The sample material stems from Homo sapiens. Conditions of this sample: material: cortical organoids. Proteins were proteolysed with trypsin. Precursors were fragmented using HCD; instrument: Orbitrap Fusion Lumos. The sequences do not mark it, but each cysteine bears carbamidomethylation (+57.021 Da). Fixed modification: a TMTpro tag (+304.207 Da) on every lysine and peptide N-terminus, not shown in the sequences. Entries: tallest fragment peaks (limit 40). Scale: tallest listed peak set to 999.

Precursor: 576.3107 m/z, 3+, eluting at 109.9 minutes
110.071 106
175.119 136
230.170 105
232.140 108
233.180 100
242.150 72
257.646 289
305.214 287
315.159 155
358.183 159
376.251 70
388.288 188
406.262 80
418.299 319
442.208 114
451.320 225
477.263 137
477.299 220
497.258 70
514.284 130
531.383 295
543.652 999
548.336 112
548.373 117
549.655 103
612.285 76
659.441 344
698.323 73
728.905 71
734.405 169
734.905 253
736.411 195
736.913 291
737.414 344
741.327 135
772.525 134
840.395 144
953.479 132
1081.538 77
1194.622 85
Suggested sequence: LLQLVEDRGS[+79.9663]GR, probability 99%
Calculated mass: 1725.9099 Da
Error: +0.2 ppm
Matched intensity: 47%
Source protein: Probable ATP-dependent RNA helicase DDX5 (DDX5, P17844)
Position in protein: 471-482
Taxon: Homo sapiens
Assignments: 175.119 (y1), 232.140 (y2), 242.150 (int. LQ), 257.646 (y5-H3PO4²⁺), 305.214 (cleaved tag), 315.159 (y6-H3PO4²⁺), 358.183 (y4-H3PO4), 418.299 (b1), 514.284 (y5-H3PO4), 531.383 (b2), 543.652 (parent-H3PO4³⁺), 659.441 (b3), 772.525 (b4)